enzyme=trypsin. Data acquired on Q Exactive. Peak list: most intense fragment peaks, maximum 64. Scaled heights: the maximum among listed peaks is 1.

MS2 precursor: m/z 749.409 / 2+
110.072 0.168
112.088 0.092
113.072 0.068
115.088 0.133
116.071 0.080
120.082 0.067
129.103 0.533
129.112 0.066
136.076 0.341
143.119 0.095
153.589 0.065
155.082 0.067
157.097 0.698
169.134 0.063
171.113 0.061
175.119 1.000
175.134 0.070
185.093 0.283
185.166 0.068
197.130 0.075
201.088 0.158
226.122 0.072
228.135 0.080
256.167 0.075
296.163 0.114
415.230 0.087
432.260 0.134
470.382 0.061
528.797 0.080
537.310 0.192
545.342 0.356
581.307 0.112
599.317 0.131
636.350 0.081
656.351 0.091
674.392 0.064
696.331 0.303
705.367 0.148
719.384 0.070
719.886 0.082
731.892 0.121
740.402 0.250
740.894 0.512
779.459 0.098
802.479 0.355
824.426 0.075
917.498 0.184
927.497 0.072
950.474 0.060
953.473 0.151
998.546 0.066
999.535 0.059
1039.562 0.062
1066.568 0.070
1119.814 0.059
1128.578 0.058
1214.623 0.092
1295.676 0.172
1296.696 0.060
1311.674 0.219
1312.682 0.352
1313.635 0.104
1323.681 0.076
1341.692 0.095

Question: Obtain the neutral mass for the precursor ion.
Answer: 1496.803 Da = 2 × (m/z − 1.00728).

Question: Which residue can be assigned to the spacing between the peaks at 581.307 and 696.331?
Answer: Observed 115.024, residue mass 115.027, matched to aspartate (D).

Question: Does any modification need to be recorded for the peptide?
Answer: Yes (cyclisation to pyroglutamate on the N-terminus).

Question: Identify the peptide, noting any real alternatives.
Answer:
1. (pyro)-QLAERDKELSGLR 0.99

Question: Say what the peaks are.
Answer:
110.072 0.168 ?
112.088 0.092 immonium R-17
113.072 0.068 ?
115.088 0.133 ?
116.071 0.080 ?
120.082 0.067 ?
129.103 0.533 ?
129.112 0.066 ?
136.076 0.341 ?
143.119 0.095 int. GL-28
153.589 0.065 ?
155.082 0.067 ?
157.097 0.698 ?
169.134 0.063 ?
171.113 0.061 int. GL
175.119 1.000 y1
175.134 0.070 ?
185.093 0.283 ?
185.166 0.068 ?
197.130 0.075 a2
201.088 0.158 int. AE
226.122 0.072 ?
228.135 0.080 ?
256.167 0.075 ?
296.163 0.114 b3
415.230 0.087 y4-17
432.260 0.134 y4
470.382 0.061 ?
528.797 0.080 y9-17(2+)
537.310 0.192 y9(2+)
545.342 0.356 y5
581.307 0.112 b5
599.317 0.131 ?
636.350 0.081 ?
656.351 0.091 ?
674.392 0.064 y6
696.331 0.303 b6
705.367 0.148 ?
719.384 0.070 ?
719.886 0.082 ?
731.892 0.121 ?
740.402 0.250 prec-18(2+)
740.894 0.512 prec-17(2+)
779.459 0.098 ?
802.479 0.355 y7
824.426 0.075 b7
917.498 0.184 y8
927.497 0.072 ?
950.474 0.060 ?
953.473 0.151 b8
998.546 0.066 ?
999.535 0.059 ?
1039.562 0.062 ?
1066.568 0.070 b9
1119.814 0.059 ?
1128.578 0.058 ?
1214.623 0.092 ?
1295.676 0.172 ?
1296.696 0.060 ?
1311.674 0.219 ?
1312.682 0.352 ?
1313.635 0.104 ?
1323.681 0.076 b12
1341.692 0.095 ?
Probably mixed in: SPPSEAYKQFVSR [z=2] - 185.093 [b2] | 636.350 [y5] | 998.546 [y8] | 1214.623 [y10] | 1311.674 [y11]